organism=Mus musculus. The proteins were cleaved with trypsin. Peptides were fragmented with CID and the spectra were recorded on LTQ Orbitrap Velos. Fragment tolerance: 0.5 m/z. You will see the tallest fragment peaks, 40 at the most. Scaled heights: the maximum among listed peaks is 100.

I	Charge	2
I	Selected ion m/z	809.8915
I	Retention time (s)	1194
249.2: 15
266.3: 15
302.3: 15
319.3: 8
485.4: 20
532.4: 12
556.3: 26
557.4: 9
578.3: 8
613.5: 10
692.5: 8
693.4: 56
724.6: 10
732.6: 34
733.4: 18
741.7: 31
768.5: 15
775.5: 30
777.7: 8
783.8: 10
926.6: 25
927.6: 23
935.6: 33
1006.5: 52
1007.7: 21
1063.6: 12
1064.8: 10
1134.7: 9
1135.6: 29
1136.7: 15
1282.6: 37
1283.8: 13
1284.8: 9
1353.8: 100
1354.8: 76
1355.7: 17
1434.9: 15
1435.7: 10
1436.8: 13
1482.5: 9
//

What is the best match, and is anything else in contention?
HQAFEAELHANADR(+10), 99%

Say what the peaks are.
- 485.4: y4+
- 556.3: y5+
- 693.4: y6+
- 935.6: y8+
- 1006.5: y9+
- 1135.6: y10+
- 1282.6: y11+
- 1353.8: y12+
- 741.7: y13++
- 266.3: b2+
- 613.5: b5+
- 926.6: b8+
- 1063.6: b9+
- 532.4: b9++
- 1134.7: b10+
- 1434.9: b13+
- 732.6: y13-H2O++
- 249.2: b2-NH3+
- 319.3: b3-H2O+
- 557.4: y5+ isotope
- 1007.7: y9+ isotope
- 1136.7: y10+ isotope
- 1283.8: y11+ isotope
- 1354.8: y12+ isotope
- 1435.7: b13+ isotope